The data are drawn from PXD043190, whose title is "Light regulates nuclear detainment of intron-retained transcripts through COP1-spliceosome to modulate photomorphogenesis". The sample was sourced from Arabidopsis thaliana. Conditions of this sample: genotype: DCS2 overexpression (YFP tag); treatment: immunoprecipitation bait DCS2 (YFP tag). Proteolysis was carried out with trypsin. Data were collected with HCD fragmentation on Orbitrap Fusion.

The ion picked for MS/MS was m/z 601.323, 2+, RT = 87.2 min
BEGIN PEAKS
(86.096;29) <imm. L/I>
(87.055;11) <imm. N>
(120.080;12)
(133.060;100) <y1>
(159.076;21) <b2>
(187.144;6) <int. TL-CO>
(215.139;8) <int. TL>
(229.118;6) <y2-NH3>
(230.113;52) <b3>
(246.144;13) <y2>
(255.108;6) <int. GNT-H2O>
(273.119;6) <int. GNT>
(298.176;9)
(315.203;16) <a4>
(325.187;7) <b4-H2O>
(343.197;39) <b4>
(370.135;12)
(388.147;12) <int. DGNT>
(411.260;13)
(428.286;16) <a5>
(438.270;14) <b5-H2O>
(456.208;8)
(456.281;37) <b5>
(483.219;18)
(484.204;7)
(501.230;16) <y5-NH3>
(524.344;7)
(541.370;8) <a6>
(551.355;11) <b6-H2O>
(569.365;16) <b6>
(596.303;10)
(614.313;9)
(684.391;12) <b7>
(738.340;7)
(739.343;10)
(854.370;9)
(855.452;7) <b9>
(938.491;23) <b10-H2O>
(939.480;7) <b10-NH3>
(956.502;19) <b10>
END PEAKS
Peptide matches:
1. TGALLLDGNTLN	0.99
Backbone bonds with an ion: 9 of 11 | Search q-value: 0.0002 | Observed mass: 1200.631 Da | Peptide ends: one end was not made by the enzyme | Order not fixed by the main ion series: T1-G2, G8-N9